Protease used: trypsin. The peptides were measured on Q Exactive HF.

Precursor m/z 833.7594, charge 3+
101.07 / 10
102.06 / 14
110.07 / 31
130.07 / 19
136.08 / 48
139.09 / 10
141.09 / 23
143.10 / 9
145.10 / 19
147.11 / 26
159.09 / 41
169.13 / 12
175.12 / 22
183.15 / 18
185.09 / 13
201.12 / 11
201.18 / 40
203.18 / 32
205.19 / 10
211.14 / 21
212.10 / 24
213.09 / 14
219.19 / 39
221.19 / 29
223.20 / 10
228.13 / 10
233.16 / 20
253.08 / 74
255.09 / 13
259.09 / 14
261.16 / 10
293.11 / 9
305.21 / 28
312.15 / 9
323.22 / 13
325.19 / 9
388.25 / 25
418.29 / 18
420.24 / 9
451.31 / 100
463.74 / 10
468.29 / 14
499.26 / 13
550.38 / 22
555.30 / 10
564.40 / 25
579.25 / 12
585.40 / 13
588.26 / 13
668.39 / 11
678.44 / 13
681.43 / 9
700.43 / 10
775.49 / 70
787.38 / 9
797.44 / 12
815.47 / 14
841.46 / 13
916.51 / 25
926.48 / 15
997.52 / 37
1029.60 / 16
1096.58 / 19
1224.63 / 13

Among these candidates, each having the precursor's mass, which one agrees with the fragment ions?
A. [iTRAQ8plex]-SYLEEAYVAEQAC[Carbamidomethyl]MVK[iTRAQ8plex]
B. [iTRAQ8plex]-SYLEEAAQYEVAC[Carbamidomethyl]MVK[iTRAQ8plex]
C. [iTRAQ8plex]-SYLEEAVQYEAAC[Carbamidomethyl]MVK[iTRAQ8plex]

C.

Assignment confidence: 99%
Fragment ions:
451.31,y1+
550.38,y2+
681.43,y3+
841.46,y4+
555.30,b2+
668.39,b3+
797.44,b4+
926.48,b5+
997.52,b6+
1096.58,b7+
1224.63,b8+
101.07,imm Q
102.06,imm E
136.08,imm Y